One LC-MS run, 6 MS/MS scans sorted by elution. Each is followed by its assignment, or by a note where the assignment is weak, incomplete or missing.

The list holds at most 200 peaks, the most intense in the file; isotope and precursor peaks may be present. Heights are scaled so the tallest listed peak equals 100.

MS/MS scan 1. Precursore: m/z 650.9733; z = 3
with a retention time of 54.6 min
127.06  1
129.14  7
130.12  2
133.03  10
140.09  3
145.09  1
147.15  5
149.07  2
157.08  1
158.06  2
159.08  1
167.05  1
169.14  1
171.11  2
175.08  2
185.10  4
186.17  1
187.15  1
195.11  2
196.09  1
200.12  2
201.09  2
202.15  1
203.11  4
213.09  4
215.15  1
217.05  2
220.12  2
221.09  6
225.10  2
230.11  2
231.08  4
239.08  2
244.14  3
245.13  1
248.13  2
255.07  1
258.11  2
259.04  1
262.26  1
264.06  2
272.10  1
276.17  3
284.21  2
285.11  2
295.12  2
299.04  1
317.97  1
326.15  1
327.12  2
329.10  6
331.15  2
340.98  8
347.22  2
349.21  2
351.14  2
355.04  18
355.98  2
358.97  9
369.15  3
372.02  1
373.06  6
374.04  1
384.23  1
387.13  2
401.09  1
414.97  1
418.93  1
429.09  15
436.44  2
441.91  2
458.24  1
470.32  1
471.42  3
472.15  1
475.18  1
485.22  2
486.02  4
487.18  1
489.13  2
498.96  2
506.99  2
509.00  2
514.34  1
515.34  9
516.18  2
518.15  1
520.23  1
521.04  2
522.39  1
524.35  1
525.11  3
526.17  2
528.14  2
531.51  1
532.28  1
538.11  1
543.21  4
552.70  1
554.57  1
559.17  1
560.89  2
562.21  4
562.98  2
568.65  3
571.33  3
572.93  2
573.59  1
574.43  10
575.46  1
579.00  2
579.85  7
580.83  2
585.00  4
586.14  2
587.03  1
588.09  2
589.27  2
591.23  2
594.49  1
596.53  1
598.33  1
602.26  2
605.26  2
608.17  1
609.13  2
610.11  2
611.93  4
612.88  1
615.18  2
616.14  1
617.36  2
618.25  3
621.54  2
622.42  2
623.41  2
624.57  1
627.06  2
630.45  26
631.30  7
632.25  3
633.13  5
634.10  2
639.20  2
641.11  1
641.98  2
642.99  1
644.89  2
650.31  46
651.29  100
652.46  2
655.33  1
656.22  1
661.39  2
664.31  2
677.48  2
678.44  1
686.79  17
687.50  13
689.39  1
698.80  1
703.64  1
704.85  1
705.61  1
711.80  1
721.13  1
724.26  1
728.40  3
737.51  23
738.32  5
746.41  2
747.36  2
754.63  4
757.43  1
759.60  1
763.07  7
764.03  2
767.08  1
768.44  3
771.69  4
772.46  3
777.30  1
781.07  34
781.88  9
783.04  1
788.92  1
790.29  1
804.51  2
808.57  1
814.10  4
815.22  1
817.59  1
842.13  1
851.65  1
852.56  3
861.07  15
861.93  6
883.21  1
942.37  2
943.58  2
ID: ETC[Carbamidomethyl]STLTESPRN[Deamidated]GLQEK
Match probability: 0.95
Lower-ranked matches: none found
Peak assignments: y14++ (781.07), y11++ (630.45), y13++ (737.51), y12++ (686.79), y15++ (861.07), y5+ or y15+++ (574.43), y9++ (515.34), y1-H2O+ (129.14), y10++ (579.85), b3-H2O+ (373.06), y1+ (147.15), a2+ (203.11), b2+ (231.08), b2-H2O+ (213.09), y2+ (276.17), b3-H2O+ iso1 (374.04)

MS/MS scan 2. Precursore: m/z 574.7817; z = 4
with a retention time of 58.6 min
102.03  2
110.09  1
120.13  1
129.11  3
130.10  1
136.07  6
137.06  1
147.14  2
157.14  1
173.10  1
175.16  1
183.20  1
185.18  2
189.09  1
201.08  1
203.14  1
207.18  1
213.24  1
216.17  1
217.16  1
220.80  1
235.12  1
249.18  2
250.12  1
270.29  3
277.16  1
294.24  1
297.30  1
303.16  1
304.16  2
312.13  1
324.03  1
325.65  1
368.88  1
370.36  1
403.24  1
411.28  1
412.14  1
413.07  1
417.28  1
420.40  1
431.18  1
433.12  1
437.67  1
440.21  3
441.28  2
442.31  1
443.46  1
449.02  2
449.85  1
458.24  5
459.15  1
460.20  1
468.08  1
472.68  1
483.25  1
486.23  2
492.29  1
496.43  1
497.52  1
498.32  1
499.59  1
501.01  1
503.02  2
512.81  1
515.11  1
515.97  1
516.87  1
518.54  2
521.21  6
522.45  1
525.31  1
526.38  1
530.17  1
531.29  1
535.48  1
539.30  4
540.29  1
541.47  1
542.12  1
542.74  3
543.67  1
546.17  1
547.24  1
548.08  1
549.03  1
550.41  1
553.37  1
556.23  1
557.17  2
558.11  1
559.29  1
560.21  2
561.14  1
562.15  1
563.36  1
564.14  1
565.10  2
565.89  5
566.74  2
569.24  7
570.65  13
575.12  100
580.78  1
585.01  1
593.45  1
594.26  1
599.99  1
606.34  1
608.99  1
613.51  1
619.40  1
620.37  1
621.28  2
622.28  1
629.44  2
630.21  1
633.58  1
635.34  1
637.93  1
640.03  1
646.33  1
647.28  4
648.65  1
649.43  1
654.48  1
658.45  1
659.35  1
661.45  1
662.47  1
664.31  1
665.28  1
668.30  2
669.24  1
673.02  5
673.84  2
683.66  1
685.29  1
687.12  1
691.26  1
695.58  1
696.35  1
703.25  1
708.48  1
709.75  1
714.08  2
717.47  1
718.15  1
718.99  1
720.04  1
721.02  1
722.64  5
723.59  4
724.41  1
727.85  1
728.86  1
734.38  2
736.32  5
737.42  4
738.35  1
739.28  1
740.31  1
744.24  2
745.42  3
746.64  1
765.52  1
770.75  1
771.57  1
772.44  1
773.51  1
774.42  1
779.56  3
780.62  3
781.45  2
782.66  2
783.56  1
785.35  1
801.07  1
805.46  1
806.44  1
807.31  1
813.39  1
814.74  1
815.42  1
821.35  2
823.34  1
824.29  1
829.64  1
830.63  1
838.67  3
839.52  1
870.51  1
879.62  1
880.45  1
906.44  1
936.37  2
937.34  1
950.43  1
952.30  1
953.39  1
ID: C[Carbamidomethyl]TEC[Carbamidomethyl]GKSFNEKSTLIVHQR selected as M+2
Match probability: 0.70
Lower-ranked matches: none found
Peak assignments: y4-H2O+ (521.21), y4+ (539.30), y3+ (440.21), b9++ (542.74), b7+ (823.34), y4+ iso1 (540.29), imm(F) (120.13), y1+ (175.16), imm(H) (110.09), y2+ (303.16), b7+ iso1 (824.29)

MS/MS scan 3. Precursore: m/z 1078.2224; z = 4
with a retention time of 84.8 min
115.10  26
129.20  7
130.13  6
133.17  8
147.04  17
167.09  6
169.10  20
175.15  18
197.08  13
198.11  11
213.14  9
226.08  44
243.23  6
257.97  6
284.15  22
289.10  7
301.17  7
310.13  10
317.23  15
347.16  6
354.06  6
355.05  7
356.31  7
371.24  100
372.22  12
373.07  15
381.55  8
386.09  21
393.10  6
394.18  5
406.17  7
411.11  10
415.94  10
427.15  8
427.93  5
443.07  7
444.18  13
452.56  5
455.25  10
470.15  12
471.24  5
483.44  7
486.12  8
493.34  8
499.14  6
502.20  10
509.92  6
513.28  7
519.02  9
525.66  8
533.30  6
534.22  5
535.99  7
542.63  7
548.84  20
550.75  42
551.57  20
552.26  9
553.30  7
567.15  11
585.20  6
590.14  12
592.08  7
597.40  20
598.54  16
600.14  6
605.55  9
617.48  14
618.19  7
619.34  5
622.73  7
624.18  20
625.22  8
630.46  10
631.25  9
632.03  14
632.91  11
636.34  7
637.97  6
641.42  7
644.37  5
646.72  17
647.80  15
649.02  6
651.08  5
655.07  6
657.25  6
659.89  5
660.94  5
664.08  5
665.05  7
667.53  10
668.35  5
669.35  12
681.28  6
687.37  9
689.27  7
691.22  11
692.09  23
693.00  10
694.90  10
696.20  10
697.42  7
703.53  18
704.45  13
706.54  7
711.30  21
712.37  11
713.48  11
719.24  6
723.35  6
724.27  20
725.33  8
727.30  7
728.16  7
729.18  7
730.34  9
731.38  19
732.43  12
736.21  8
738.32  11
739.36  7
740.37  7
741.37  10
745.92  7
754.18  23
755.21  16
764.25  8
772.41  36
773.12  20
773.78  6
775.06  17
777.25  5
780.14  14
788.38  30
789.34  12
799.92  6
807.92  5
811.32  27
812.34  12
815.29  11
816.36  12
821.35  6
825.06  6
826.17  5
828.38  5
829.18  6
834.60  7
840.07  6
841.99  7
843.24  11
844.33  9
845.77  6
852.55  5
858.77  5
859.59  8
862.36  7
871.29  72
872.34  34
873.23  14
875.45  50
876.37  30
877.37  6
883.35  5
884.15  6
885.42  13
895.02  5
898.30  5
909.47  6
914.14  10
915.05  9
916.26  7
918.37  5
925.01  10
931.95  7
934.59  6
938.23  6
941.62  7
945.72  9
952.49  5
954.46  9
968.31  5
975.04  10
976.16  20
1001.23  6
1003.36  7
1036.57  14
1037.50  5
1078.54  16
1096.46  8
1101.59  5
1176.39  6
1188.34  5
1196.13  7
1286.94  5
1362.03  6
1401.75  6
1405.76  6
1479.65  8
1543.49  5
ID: RC[Carbamidomethyl]PPLSC[Carbamidomethyl]PQPVLTPGDC[Carbamidomethyl]C[Carbamidomethyl]PQC[Carbamidomethyl]PDAPADC[Carbamidomethyl]PQSGNM[Oxidation]VPVR selected as M+3
Match probability: 0.90
Lower-ranked matches: none found
Peak assignments: y3+ (371.24), b7+ (871.29), y8+ (875.45), y10++ (550.75), y14++ (772.41), b7+ iso1 (872.34), y8+ iso1 (876.37), y7+ (788.38), b6+ (711.30), b9++ (548.84), b10++ (597.40), y6+ (731.38), b12++ (703.53), y1+ (175.15), b2+ (317.23), y3+ iso1 (372.22), y7+ iso1 (789.34), y4+ (470.15), y6+ iso1 (732.43), b6+ iso1 (712.37), y9++ (502.20), b9+ (1096.46), a2+ (289.10), b12+ (1405.76), y4+ iso1 (471.24)

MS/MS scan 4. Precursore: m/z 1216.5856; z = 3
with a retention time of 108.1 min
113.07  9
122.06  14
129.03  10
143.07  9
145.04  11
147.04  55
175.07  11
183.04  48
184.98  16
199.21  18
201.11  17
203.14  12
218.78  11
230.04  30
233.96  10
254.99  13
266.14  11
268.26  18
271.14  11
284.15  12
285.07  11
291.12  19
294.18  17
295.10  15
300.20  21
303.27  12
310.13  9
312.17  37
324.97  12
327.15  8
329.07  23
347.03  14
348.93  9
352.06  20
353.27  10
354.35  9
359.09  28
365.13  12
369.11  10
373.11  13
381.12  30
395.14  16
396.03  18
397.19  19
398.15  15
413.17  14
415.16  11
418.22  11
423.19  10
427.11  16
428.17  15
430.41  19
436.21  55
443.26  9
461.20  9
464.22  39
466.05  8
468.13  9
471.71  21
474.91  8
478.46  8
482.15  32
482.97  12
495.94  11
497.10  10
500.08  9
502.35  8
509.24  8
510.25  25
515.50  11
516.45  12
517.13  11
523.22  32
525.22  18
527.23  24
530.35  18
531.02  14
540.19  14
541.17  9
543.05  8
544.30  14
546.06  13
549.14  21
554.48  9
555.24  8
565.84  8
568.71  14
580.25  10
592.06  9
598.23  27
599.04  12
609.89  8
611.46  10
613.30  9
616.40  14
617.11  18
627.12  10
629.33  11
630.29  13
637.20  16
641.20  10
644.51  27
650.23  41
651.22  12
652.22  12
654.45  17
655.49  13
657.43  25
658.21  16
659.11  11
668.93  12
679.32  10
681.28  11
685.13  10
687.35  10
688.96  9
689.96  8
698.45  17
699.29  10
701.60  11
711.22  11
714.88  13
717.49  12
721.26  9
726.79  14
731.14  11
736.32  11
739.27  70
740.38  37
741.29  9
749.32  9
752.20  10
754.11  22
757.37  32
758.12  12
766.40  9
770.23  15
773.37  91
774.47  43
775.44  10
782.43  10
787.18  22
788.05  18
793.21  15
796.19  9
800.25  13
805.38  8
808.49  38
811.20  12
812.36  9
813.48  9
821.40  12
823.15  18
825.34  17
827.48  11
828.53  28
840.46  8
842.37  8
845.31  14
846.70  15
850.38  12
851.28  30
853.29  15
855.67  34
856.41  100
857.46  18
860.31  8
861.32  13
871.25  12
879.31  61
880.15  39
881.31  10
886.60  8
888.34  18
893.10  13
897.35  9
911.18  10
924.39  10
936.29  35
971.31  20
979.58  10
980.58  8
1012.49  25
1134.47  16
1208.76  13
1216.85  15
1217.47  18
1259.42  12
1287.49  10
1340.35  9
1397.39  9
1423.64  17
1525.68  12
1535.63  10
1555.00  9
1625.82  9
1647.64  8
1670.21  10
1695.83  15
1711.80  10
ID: TPITQGTGVNFPIGEIPSQPYYHDM[Oxidation]N[Deamidated]SGVNLQR
Match probability: 0.35
Lower-ranked matches: TPITQGTGVNFPIGEIPSQPYYHDM[Oxidation]NSGVN[Deamidated]LQR [0.20]
Peak assignments (best match): y7+ (773.37), b8-NH3+ (739.27), y7+ iso1 (774.47), b8-NH3+ iso1 (740.38), b3+ (312.17), b9+ or y14++ (855.67), b5-H2O+ (523.22), b6+ (598.23), y4+ (530.35), b2+ (199.21), y8+ (888.34), b3-H2O+ (294.18), b4+ (413.17), y2+ (303.27), b6+ iso1 (599.04), y27++ (1525.68), a3+ (284.15), y1+ (175.07), y5+ (629.33), y11+ (1287.49), y24++ (1397.39), y23++ (1340.35), b16+ (1625.82), y9-H2O++ (509.24)

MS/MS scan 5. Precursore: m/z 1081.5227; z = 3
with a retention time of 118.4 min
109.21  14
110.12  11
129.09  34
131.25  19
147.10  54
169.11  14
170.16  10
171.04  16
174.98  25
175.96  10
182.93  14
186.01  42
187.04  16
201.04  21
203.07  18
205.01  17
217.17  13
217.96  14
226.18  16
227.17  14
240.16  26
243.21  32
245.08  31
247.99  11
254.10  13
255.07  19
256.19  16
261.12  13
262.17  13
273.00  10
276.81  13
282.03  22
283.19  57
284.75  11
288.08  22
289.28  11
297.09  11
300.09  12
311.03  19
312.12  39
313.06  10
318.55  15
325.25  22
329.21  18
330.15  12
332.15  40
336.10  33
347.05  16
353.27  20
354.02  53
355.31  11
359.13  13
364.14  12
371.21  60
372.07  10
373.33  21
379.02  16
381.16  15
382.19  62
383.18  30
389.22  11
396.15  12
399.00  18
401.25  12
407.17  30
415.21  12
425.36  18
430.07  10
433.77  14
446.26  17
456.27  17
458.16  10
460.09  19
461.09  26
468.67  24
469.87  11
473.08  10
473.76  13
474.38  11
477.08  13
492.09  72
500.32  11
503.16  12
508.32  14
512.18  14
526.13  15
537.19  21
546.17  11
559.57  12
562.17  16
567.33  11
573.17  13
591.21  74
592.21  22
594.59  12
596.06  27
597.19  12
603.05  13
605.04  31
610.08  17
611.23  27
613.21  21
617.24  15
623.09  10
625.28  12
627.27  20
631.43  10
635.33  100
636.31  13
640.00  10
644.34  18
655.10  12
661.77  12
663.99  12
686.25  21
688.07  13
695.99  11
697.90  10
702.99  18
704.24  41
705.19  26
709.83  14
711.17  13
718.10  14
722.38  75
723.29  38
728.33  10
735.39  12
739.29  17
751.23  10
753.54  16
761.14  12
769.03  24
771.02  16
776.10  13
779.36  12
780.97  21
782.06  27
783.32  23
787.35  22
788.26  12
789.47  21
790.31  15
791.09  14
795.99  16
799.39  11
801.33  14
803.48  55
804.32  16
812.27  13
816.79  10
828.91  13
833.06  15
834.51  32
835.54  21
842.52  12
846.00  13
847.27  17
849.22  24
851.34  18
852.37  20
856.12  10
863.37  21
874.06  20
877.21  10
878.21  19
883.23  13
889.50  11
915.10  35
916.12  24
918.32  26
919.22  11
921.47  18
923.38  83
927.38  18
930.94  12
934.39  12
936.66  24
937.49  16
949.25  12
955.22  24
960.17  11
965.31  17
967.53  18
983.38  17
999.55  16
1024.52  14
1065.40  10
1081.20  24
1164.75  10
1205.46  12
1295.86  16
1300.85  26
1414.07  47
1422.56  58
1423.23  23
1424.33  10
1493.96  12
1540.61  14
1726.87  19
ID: GQGGVPFSC[Carbamidomethyl]VIVDEAGQSC[Carbamidomethyl]EVETLSPLIHR selected as M+1
Match probability: 0.75
Lower-ranked matches: GQGGVPFSC[Carbamidomethyl]VIVDEAGQ[Deamidated]SC[Carbamidomethyl]EVETLSPLIHR [0.10]
Peak assignments (best match): y5+ (635.33), y6+ (722.38), y25++ (1422.56), b2+ (186.01), y2+ (312.12), y6+ iso1 (723.29), b3+ (243.21), y3-H2O+ (407.17), y1+ (174.98), b4-H2O+ (282.03), b16++ (787.35), y15++ (863.37), b17++ (851.34), b5-H2O+ (381.16), y5+ iso1 (636.31), b4+ (300.09), b7-H2O+ (625.28)

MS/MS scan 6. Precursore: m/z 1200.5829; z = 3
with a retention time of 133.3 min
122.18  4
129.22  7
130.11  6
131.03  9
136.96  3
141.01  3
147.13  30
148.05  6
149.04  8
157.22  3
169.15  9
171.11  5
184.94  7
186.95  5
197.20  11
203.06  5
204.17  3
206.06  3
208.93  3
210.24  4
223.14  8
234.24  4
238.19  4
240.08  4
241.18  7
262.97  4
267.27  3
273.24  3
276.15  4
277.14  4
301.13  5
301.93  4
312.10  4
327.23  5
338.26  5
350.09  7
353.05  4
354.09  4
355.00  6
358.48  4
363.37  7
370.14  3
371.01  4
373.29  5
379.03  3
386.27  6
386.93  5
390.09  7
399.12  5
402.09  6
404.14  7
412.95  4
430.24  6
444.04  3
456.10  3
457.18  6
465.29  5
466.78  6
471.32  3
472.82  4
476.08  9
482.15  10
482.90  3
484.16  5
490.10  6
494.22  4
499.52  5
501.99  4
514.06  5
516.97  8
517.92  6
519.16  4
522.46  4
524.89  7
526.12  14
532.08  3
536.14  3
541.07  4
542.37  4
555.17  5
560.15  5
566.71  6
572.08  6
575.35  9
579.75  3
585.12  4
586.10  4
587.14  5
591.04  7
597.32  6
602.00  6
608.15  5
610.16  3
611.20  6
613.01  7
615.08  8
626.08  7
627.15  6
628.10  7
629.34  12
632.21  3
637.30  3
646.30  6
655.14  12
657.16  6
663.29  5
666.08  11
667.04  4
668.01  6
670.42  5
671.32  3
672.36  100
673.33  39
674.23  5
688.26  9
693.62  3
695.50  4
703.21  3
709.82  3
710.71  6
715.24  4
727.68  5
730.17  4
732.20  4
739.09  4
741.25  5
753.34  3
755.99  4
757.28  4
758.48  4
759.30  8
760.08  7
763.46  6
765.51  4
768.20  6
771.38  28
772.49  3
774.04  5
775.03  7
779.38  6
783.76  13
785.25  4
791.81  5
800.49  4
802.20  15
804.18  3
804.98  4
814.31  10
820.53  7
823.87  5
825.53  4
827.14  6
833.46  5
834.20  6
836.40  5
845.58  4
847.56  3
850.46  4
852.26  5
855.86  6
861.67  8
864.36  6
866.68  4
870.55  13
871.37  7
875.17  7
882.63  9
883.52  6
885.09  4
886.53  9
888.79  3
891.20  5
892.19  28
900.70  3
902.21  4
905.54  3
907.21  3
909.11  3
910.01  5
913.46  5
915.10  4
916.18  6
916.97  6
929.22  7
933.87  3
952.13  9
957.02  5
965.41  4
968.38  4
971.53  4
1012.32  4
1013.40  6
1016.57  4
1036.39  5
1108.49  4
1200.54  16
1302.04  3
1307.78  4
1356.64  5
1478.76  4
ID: N[Deamidated]GQESGVEIGIDTIQFGAPASNGNENEVVPVLSEK
Match probability: 0.85
Lower-ranked matches: none found
Peak assignments: y6+ (672.36), y1+ (147.13), y17++ (892.19), y7+ (771.38), b8+ (802.20), y8+ (870.55), y5+ (575.35), y4+ (476.08), y8+ iso1 (871.37), b4+ (430.24), b3+ (301.13), y2+ (276.15), y7+ iso1 (772.49)

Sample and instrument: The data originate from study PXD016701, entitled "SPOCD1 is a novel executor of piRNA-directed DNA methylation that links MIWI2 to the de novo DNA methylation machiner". This one is from Mus musculus. The study asks how the piRNA-guided protein MIWI2 directs de novo DNA methylation of young transposable elements in male foetal germ cells. Anti-HA affinity purifications from foetal testes of mice carrying HA-tagged SPOCD1 were compared with the same purification from wild-type testes to find SPOCD1-associated proteins, with lysates treated with benzonase. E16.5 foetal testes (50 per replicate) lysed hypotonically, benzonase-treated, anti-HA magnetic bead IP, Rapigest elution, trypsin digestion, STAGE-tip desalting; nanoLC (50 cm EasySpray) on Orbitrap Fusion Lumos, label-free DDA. Conditions of this sample: material: foetal testis; time: embryonic day 16.5; genotype: Spocd1 HA-tagged (Spocd1HA/+); treatment: benzonase; extract: anti-HA immunoprecipitation. The digesting enzyme was trypsin. The spectra come from Orbitrap Fusion Lumos, and fragmentation was by HCD. Expect fragment mass errors of up to 0.5 m/z.